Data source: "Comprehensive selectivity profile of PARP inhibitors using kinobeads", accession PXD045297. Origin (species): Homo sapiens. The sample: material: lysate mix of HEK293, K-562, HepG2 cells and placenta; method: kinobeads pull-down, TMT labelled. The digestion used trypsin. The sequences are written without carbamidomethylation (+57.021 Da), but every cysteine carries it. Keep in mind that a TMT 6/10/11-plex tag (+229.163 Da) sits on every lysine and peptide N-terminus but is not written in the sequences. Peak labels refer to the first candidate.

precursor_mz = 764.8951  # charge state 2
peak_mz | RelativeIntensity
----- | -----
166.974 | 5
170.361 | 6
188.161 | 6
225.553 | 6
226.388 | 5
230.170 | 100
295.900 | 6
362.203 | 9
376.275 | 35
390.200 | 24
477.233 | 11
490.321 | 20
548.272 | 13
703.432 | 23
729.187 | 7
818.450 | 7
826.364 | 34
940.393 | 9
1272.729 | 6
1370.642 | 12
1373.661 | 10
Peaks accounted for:
- 230.170: whole tag
- 376.275: y1
- 826.364: b5
- 390.200: b1
- 703.432: y4
- 490.321: y2
- 548.272: b3
- 477.233: b2
- 940.393: b6
- 362.203: a1
- 818.450: y5
Likeliest peptide: CSAYDNVNK
Est. probability: 99%
Monoisotopic mass: 1527.7757 Da
Cleavages seen: 8 of 8
Protein's organism: Homo sapiens
Measured neutral mass: 1527.776 Da